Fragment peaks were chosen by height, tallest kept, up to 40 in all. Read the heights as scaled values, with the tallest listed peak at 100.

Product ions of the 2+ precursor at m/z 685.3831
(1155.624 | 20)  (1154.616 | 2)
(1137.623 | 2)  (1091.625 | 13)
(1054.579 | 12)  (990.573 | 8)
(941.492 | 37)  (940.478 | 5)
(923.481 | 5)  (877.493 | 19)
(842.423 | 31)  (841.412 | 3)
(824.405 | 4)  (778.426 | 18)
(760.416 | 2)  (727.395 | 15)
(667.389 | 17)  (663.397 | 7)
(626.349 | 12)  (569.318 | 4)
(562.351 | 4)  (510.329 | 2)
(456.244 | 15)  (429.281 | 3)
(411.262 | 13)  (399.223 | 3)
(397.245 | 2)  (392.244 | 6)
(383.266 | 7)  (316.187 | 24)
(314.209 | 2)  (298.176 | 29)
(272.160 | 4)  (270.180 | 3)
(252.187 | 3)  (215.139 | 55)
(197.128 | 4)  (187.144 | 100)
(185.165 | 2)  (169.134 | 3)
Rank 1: TLTIVDTGIGM[+15.9949]TK[+4.0251] (confidence 50%); TLTLVDTGIGM[+15.9949]TK[+4.0251] (confidence 50%)
The I/L forms fit the peaks equally well.
Precursor neutral mass: 1368.752 Da
Fragment matches, taking the likeliest candidate: [(187.14, "a2"), (215.14, "b2"), (941.49, "y9"), (842.42, "y8"), (298.18, "b3-H2O"), (316.19, "b3"), (1155.62, "y11"), (877.49, "y9-CH4SO"), (778.43, "y8-CH4SO"), (456.24, "y4"), (727.40, "y7"), (1091.63, "y11-CH4SO"), (411.26, "b4-H2O"), (1054.58, "y10"), (626.35, "y6"), (990.57, "y10-CH4SO"), (663.40, "y7-CH4SO"), (392.24, "y4-CH4SO"), (923.48, "y9-H2O"), (562.35, "y6-CH4SO"), (272.16, "internal TGI"), (197.13, "b2-H2O"), (252.19, "y2"), (399.22, "y3"), (510.33, "b5-H2O"), (1137.62, "y11-H2O"), (314.21, "internal TIV")]

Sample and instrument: Sample from Homo sapiens. Sample details: strain: HAP1; material: cells; dose: 5 µM; time: 4 hours; extract: diGly (ubiquitin remnant) peptide enrichment. Cleavage enzyme: trypsin. Mass spectrometer Q Exactive Plus, fragmentation HCD.